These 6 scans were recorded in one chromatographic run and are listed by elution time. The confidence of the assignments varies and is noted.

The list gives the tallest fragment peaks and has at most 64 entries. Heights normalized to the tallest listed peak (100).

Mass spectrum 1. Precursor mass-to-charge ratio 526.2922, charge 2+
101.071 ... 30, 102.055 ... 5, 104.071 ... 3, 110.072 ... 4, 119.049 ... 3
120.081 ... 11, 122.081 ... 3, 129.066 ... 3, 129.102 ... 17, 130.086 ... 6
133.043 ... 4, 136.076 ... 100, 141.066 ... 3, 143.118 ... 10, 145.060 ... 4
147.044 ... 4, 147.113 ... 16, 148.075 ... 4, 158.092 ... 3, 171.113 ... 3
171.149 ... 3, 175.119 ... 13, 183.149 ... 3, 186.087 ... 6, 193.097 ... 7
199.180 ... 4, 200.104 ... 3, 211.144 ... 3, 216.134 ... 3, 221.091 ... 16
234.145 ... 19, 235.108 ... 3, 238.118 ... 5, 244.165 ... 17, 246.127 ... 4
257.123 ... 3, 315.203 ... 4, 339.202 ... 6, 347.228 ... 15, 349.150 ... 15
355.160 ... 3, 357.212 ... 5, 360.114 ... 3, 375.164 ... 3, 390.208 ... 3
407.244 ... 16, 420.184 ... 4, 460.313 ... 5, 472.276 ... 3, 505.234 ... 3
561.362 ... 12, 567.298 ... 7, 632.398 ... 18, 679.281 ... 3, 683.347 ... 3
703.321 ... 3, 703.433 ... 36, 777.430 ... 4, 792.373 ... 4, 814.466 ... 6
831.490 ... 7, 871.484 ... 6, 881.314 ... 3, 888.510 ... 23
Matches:
1. YGQAATIISK 99%
Peaks accounted for:
101.071 ... 30 [imm(Q)], 102.055 ... 5 [?], 104.071 ... 3 [?], 110.072 ... 4 [?], 119.049 ... 3 [?]
120.081 ... 11 [?], 122.081 ... 3 [?], 129.066 ... 3 [?], 129.102 ... 17 [y1-H2O], 130.086 ... 6 [y1-NH3]
133.043 ... 4 [?], 136.076 ... 100 [imm(Y)], 141.066 ... 3 [?], 143.118 ... 10 [?], 145.060 ... 4 [?]
147.044 ... 4 [?], 147.113 ... 16 [y1], 148.075 ... 4 [?], 158.092 ... 3 [int(GQ-CO)], 171.113 ... 3 [?]
171.149 ... 3 [?], 175.119 ... 13 [?], 183.149 ... 3 [?], 186.087 ... 6 [int(GQ)], 193.097 ... 7 [a2]
199.180 ... 4 [?], 200.104 ... 3 [int(QA)], 211.144 ... 3 [?], 216.134 ... 3 [y2-H2O], 221.091 ... 16 [b2]
234.145 ... 19 [y2], 235.108 ... 3 [?], 238.118 ... 5 [?], 244.165 ... 17 [?], 246.127 ... 4 [?]
257.123 ... 3 [int(GQA)], 315.203 ... 4 [?], 339.202 ... 6 [?], 347.228 ... 15 [y3], 349.150 ... 15 [b3]
355.160 ... 3 [?], 357.212 ... 5 [int(AATI)], 360.114 ... 3 [?], 375.164 ... 3 [?], 390.208 ... 3 [?]
407.244 ... 16 [y8-H2O(2+)], 420.184 ... 4 [b4], 460.313 ... 5 [y4], 472.276 ... 3 [?], 505.234 ... 3 [?]
561.362 ... 12 [y5], 567.298 ... 7 [?], 632.398 ... 18 [y6], 679.281 ... 3 [?], 683.347 ... 3 [?]
703.321 ... 3 [?], 703.433 ... 36 [y7], 777.430 ... 4 [?], 792.373 ... 4 [?], 814.466 ... 6 [y8-NH3]
831.490 ... 7 [y8], 871.484 ... 6 [y9-NH3], 881.314 ... 3 [?], 888.510 ... 23 [y9]

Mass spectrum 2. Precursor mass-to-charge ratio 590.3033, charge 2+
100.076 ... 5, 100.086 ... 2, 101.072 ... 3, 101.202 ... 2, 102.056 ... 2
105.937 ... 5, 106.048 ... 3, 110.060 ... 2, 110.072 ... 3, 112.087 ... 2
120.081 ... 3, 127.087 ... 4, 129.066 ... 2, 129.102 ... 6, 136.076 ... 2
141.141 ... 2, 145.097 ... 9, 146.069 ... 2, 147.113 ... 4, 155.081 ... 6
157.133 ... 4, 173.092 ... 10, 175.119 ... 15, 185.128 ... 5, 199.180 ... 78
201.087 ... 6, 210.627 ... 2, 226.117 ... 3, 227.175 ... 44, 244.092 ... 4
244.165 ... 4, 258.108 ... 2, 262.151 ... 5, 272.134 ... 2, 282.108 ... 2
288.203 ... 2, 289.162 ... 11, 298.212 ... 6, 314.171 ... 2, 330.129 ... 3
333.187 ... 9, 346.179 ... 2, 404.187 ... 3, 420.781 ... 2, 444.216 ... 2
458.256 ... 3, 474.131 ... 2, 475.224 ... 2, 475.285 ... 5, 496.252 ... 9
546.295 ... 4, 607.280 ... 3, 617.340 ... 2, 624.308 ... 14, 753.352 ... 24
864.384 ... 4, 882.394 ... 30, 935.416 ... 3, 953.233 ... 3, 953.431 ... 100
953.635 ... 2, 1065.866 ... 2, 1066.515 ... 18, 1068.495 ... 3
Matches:
1. ILAEEQYASR 99%
Peaks accounted for:
100.076 ... 5 [?], 100.086 ... 2 [?], 101.072 ... 3 [imm(Q)], 101.202 ... 2 [?], 102.056 ... 2 [imm(E)]
105.937 ... 5 [?], 106.048 ... 3 [?], 110.060 ... 2 [?], 110.072 ... 3 [?], 112.087 ... 2 [imm(R-NH3)]
120.081 ... 3 [?], 127.087 ... 4 [?], 129.066 ... 2 [?], 129.102 ... 6 [?], 136.076 ... 2 [imm(Y)]
141.141 ... 2 [?], 145.097 ... 9 [?], 146.069 ... 2 [?], 147.113 ... 4 [?], 155.081 ... 6 [?]
157.133 ... 4 [int(LA-CO)], 173.092 ... 10 [int(AE-CO)], 175.119 ... 15 [y1], 185.128 ... 5 [int(LA)], 199.180 ... 78 [a2]
201.087 ... 6 [int(AE)], 210.627 ... 2 [?], 226.117 ... 3 [?], 227.175 ... 44 [b2], 244.092 ... 4 [?]
244.165 ... 4 [?], 258.108 ... 2 [int(EQ)], 262.151 ... 5 [y2], 272.134 ... 2 [?], 282.108 ... 2 [?]
288.203 ... 2 [?], 289.162 ... 11 [?], 298.212 ... 6 [b3], 314.171 ... 2 [int(LAE)], 330.129 ... 3 [int(AEE)]
333.187 ... 9 [y3], 346.179 ... 2 [?], 404.187 ... 3 [?], 420.781 ... 2 [?], 444.216 ... 2 [?]
458.256 ... 3 [?], 474.131 ... 2 [?], 475.224 ... 2 [?], 475.285 ... 5 [?], 496.252 ... 9 [y4]
546.295 ... 4 [?], 607.280 ... 3 [y5-NH3], 617.340 ... 2 [?], 624.308 ... 14 [y5], 753.352 ... 24 [y6]
864.384 ... 4 [y7-H2O], 882.394 ... 30 [y7], 935.416 ... 3 [y8-H2O], 953.233 ... 3 [?], 953.431 ... 100 [y8]
953.635 ... 2 [?], 1065.866 ... 2 [?], 1066.515 ... 18 [y9], 1068.495 ... 3 [?]

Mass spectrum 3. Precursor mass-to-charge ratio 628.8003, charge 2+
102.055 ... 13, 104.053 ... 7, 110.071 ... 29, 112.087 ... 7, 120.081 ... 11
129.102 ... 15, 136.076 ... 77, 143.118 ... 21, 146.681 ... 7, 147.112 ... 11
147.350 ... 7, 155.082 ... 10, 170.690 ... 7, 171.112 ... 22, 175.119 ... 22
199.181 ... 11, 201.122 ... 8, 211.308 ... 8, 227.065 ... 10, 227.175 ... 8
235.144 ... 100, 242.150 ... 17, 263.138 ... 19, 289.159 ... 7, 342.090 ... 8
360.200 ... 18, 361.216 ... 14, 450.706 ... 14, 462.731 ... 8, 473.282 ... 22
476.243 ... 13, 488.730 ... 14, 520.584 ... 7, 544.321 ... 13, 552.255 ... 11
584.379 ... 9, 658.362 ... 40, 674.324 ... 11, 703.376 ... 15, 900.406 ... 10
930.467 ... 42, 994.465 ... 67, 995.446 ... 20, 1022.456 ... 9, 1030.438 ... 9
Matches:
1. YVGSM(ox)NIDSVR 98%
Peaks accounted for:
102.055 ... 13 [?], 104.053 ... 7 [imm(M)], 110.071 ... 29 [?], 112.087 ... 7 [imm(R-NH3)], 120.081 ... 11 [?]
129.102 ... 15 [?], 136.076 ... 77 [imm(Y)], 143.118 ... 21 [?], 146.681 ... 7 [?], 147.112 ... 11 [?]
147.350 ... 7 [?], 155.082 ... 10 [?], 170.690 ... 7 [?], 171.112 ... 22 [?], 175.119 ... 22 [y1]
199.181 ... 11 [?], 201.122 ... 8 [?], 211.308 ... 8 [?], 227.065 ... 10 [?], 227.175 ... 8 [?]
235.144 ... 100 [a2], 242.150 ... 17 [?], 263.138 ... 19 [b2], 289.159 ... 7 [?], 342.090 ... 8 [?]
360.200 ... 18 [?], 361.216 ... 14 [y3], 450.706 ... 14 [?], 462.731 ... 8 [?], 473.282 ... 22 [?]
476.243 ... 13 [y4], 488.730 ... 14 [y9-H2O(2+)], 520.584 ... 7 [?], 544.321 ... 13 [?], 552.255 ... 11 [?]
584.379 ... 9 [?], 658.362 ... 40 [?], 674.324 ... 11 [?], 703.376 ... 15 [y6], 900.406 ... 10 [?]
930.467 ... 42 [y9-CH4SO], 994.465 ... 67 [y9], 995.446 ... 20 [?], 1022.456 ... 9 [?], 1030.438 ... 9 [?]

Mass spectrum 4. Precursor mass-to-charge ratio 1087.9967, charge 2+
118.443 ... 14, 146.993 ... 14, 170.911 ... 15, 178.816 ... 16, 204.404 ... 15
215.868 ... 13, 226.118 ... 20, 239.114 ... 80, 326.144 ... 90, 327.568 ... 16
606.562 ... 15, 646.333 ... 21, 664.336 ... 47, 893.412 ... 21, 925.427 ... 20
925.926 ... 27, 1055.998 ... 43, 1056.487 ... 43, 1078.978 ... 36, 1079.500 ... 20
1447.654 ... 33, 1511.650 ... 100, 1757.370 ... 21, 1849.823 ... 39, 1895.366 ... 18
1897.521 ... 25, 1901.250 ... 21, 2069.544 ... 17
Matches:
1. THSPQLPSDENSM(ox)EALTSSK 60%
Peaks accounted for:
118.443 ... 14 [?], 146.993 ... 14 [?], 170.911 ... 15 [?], 178.816 ... 16 [?], 204.404 ... 15 [?]
215.868 ... 13 [?], 226.118 ... 20 [int(PQ)], 239.114 ... 80 [b2], 326.144 ... 90 [b3], 327.568 ... 16 [?]
606.562 ... 15 [?], 646.333 ... 21 [b6-H2O], 664.336 ... 47 [b6], 893.412 ... 21 [?], 925.427 ... 20 [y17(2+)]
925.926 ... 27 [y17(2+) iso1], 1055.998 ... 43 [parent-CH4SO(2+)], 1056.487 ... 43 [?], 1078.978 ... 36 [parent-H2O(2+)], 1079.500 ... 20 [parent-NH3(2+)]
1447.654 ... 33 [y14-CH4SO], 1511.650 ... 100 [y14], 1757.370 ... 21 [?], 1849.823 ... 39 [y17], 1895.366 ... 18 [?]
1897.521 ... 25 [?], 1901.250 ... 21 [?], 2069.544 ... 17 [?]

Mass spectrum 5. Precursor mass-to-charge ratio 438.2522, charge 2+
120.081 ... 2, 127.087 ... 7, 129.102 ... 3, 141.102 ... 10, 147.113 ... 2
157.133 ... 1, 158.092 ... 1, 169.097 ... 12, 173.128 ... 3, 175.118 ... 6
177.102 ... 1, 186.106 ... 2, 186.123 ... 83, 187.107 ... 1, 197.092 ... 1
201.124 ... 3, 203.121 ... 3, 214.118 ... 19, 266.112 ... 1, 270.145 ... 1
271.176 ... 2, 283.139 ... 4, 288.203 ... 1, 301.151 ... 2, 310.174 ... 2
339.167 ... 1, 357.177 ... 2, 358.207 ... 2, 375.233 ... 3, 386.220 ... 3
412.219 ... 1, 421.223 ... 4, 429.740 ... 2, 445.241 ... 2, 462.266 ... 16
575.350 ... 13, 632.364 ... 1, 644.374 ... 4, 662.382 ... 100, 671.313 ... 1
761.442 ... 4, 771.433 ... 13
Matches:
1. NVSLSSLR 99%
Peaks accounted for:
120.081 ... 2 [?], 127.087 ... 7 [?], 129.102 ... 3 [?], 141.102 ... 10 [?], 147.113 ... 2 [?]
157.133 ... 1 [?], 158.092 ... 1 [y1-NH3], 169.097 ... 12 [int(VS-H2O)], 173.128 ... 3 [int(SL-CO)], 175.118 ... 6 [y1]
177.102 ... 1 [?], 186.106 ... 2 [?], 186.123 ... 83 [a2], 187.107 ... 1 [int(VS)], 197.092 ... 1 [b2-NH3]
201.124 ... 3 [int(SL)], 203.121 ... 3 [?], 214.118 ... 19 [b2], 266.112 ... 1 [?], 270.145 ... 1 [?]
271.176 ... 2 [y2-NH3], 283.139 ... 4 [b3-H2O], 288.203 ... 1 [y2], 301.151 ... 2 [b3], 310.174 ... 2 [?]
339.167 ... 1 [?], 357.177 ... 2 [?], 358.207 ... 2 [y3-NH3], 375.233 ... 3 [y3], 386.220 ... 3 [?]
412.219 ... 1 [?], 421.223 ... 4 [?], 429.740 ... 2 [parent-NH3(2+)], 445.241 ... 2 [y4-NH3], 462.266 ... 16 [y4]
575.350 ... 13 [y5], 632.364 ... 1 [?], 644.374 ... 4 [y6-H2O], 662.382 ... 100 [y6], 671.313 ... 1 [?]
761.442 ... 4 [?], 771.433 ... 13 [?]

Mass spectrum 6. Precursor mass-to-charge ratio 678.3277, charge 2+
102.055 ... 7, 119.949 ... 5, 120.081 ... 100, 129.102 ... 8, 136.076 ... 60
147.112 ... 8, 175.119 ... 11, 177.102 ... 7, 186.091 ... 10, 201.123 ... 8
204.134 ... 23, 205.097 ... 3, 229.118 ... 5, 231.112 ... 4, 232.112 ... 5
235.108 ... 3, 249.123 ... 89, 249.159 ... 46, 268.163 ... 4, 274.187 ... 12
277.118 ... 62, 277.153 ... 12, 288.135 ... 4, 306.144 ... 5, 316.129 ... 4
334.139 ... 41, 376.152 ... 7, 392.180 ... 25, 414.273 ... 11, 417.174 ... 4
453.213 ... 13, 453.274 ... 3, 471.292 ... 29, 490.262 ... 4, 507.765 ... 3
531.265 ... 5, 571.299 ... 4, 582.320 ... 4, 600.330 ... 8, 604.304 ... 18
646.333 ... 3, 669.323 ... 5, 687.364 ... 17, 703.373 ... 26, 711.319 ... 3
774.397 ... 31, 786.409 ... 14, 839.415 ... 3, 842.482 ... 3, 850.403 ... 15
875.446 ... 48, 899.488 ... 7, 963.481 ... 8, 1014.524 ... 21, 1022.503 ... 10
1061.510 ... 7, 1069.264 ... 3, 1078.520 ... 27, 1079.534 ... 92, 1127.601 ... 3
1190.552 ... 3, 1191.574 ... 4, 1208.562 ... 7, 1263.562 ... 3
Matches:
1. FEGFTSSEGPLGK 99%
Peaks accounted for:
102.055 ... 7 [imm(E)], 119.949 ... 5 [?], 120.081 ... 100 [imm(F)], 129.102 ... 8 [y1-H2O], 136.076 ... 60 [?]
147.112 ... 8 [y1], 175.119 ... 11 [?], 177.102 ... 7 [int(GF-CO)], 186.091 ... 10 [?], 201.123 ... 8 [?]
204.134 ... 23 [y2], 205.097 ... 3 [int(GF)], 229.118 ... 5 [?], 231.112 ... 4 [?], 232.112 ... 5 [?]
235.108 ... 3 [?], 249.123 ... 89 [a2], 249.159 ... 46 [?], 268.163 ... 4 [int(GPL)], 274.187 ... 12 [?]
277.118 ... 62 [b2], 277.153 ... 12 [?], 288.135 ... 4 [?], 306.144 ... 5 [a3], 316.129 ... 4 [b3-H2O]
334.139 ... 41 [b3], 376.152 ... 7 [?], 392.180 ... 25 [?], 414.273 ... 11 [y4], 417.174 ... 4 [?]
453.213 ... 13 [?], 453.274 ... 3 [?], 471.292 ... 29 [y5], 490.262 ... 4 [?], 507.765 ... 3 [?]
531.265 ... 5 [y11-H2O(2+)], 571.299 ... 4 [?], 582.320 ... 4 [y6-H2O], 600.330 ... 8 [y6], 604.304 ... 18 [?]
646.333 ... 3 [?], 669.323 ... 5 [parent-H2O(2+)], 687.364 ... 17 [y7], 703.373 ... 26 [?], 711.319 ... 3 [?]
774.397 ... 31 [y8], 786.409 ... 14 [?], 839.415 ... 3 [?], 842.482 ... 3 [?], 850.403 ... 15 [?]
875.446 ... 48 [y9], 899.488 ... 7 [?], 963.481 ... 8 [?], 1014.524 ... 21 [?], 1022.503 ... 10 [y10]
1061.510 ... 7 [?], 1069.264 ... 3 [?], 1078.520 ... 27 [?], 1079.534 ... 92 [y11], 1127.601 ... 3 [?]
1190.552 ... 3 [y12-H2O], 1191.574 ... 4 [?], 1208.562 ... 7 [?], 1263.562 ... 3 [?]

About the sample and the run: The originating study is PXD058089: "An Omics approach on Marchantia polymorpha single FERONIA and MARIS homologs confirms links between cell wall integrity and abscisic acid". Sample source (organism): Marchantia polymorpha. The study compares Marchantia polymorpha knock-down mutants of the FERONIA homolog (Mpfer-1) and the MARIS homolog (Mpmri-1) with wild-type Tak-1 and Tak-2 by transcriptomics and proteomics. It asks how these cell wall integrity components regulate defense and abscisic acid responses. The peptides result from digestion with trypsin. Acquisition: HCD on Q Exactive Plus.